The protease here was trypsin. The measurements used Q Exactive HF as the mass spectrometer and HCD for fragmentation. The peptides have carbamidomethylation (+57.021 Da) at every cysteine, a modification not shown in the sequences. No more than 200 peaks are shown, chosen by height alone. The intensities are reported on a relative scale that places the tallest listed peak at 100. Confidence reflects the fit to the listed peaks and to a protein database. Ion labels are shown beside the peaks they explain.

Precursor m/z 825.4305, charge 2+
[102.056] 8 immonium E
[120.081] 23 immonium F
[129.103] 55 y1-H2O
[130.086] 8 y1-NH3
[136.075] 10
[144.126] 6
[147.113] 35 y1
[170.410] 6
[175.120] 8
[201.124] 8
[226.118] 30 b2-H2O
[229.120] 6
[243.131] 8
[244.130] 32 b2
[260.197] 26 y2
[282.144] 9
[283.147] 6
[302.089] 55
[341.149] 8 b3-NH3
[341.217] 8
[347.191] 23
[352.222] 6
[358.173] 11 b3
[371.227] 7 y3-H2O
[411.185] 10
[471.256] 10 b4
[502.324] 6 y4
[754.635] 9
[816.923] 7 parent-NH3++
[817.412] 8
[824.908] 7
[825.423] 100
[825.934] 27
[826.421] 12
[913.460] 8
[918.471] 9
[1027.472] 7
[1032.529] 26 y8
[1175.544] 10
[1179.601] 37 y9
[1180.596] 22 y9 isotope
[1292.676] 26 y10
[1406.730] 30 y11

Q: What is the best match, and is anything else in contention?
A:
  DKNLFNEWTLELK | firm

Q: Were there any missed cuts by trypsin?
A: 1 missed, following K2.

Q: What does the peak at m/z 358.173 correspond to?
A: m/z 358.173 is assigned as b3, that is, the first 3 residues (DKN), charge 1+.

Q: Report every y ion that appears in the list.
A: y1, y2, y4, y8, y9, y10 and y11.